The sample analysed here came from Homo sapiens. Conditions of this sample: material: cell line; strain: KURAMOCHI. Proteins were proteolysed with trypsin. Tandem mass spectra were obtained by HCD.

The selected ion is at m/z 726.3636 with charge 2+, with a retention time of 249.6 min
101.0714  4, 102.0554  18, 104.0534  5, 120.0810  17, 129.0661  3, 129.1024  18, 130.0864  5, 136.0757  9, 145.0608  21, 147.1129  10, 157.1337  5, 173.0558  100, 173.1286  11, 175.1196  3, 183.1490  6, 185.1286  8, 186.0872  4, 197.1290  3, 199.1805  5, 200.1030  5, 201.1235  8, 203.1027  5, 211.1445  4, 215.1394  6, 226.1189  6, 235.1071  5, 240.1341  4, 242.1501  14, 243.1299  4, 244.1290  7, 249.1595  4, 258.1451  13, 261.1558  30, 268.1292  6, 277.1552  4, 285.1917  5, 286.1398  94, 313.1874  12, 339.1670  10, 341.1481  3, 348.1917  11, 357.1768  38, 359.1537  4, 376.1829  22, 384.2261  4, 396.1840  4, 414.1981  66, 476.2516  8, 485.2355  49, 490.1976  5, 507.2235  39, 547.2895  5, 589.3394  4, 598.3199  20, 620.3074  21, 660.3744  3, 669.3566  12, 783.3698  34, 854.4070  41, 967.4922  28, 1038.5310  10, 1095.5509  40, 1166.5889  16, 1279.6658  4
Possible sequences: {"(+43.01)-ELAGALAYIMDNK": "very high"}
Calculated monoisotopic mass: 1450.7126 Da
Precursor error: +0.0 ppm
Explained intensity: 88%
Bonds covered: 12 of 12
Organism: Homo sapiens
Measured neutral mass: 1450.713 Da
Residues the ladder does not order: none
Marked peaks:
101.0714	internal AG-CO
102.0554	immonium E
104.0534	immonium M
129.0661	internal AG
129.1024	y1-H2O
130.0864	y1-NH3
136.0757	immonium Y
145.0608	a1
147.1129	y1
157.1337	internal LA-CO
173.0558	b1
185.1286	internal LA
200.1030	internal AGA
235.1071	internal AY
242.1501	internal LAG
244.1290	y2-NH3
249.1595	internal YI-CO
258.1451	a2
261.1558	y2
268.1292	b2-H2O
277.1552	internal YI
286.1398	b2
313.1874	internal LAGA
339.1670	b3-H2O
348.1917	internal LAY
357.1768	b3
359.1537	y3-NH3
376.1829	y3
396.1840	b4-H2O
414.1981	b4
485.2355	b5
490.1976	y4-NH3
507.2235	y4
598.3199	b6
620.3074	y5
669.3566	b7
783.3698	y6
854.4070	y7
967.4922	y8
1038.5310	y9
1095.5509	y10
1166.5889	y11
1279.6658	y12